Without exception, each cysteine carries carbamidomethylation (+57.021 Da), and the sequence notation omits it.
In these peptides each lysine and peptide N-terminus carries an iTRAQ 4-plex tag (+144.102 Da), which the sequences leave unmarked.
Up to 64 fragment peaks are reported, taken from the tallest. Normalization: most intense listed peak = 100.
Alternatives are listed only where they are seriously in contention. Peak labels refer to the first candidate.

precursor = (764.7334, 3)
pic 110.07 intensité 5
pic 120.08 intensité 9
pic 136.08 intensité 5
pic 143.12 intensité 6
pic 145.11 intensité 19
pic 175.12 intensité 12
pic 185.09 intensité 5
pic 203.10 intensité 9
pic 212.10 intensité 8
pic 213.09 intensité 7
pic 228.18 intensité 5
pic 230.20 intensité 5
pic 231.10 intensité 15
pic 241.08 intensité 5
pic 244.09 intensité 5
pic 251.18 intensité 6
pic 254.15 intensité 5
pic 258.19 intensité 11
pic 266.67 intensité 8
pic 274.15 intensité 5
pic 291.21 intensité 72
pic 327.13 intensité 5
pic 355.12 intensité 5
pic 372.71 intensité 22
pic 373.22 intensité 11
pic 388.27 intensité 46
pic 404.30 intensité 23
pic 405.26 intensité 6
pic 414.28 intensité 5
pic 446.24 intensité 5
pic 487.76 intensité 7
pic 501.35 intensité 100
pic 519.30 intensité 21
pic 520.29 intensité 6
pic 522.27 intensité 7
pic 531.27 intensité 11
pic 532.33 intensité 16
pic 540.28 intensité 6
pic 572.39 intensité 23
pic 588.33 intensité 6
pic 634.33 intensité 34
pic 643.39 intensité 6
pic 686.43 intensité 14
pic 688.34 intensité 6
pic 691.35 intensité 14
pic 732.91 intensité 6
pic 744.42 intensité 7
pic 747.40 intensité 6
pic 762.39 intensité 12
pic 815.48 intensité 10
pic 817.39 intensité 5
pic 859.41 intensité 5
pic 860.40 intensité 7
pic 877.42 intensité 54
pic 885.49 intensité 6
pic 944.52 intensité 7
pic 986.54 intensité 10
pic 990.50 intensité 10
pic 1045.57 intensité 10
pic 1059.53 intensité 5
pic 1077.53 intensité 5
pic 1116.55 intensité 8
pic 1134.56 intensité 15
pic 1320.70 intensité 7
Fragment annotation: 291.21 -> y1, 404.30 -> y2, 501.35 -> y3, 251.18 -> y3++, 572.39 -> y4, 686.43 -> y5, 815.48 -> y6, 944.52 -> y7, 1045.57 -> y8, 258.19 -> b1, 405.26 -> b2, 519.30 -> b3, 634.33 -> b4, 691.35 -> b5, 762.39 -> b6, 877.42 -> b7, 990.50 -> b8, 1077.53 -> b9, 1134.56 -> b10, 859.41 -> b7-H2O, 860.40 -> b7-NH3, 1059.53 -> b9-H2O, 1116.55 -> b10-H2O, 230.20 -> a1, 203.10 -> int. TE-CO, 213.09 -> int. TE-H2O, 231.10 -> int. TE, 244.09 -> int. EN, 120.08 -> F immonium, 145.11 -> whole tag
Possible identities:
1) IFNS[Formyl]GADLSGITEENAPLK, 90%
Modifications: formylation on S4
Molecular formula: C95[13C]6H162N24[15N]2O34
Calculated mass: 2291.1889 Da
Precursor error: -4.6 ppm
Intensity explained: 65%
Bonds covered: 18 of 18
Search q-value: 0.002
Protein's organism: Mus musculus
Neutral mass: 2291.178 Da

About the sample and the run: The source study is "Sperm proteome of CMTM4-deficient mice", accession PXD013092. Sampled organism(s): Mus musculus. enzyme=trypsin. Acquisition instrument: Q Exactive.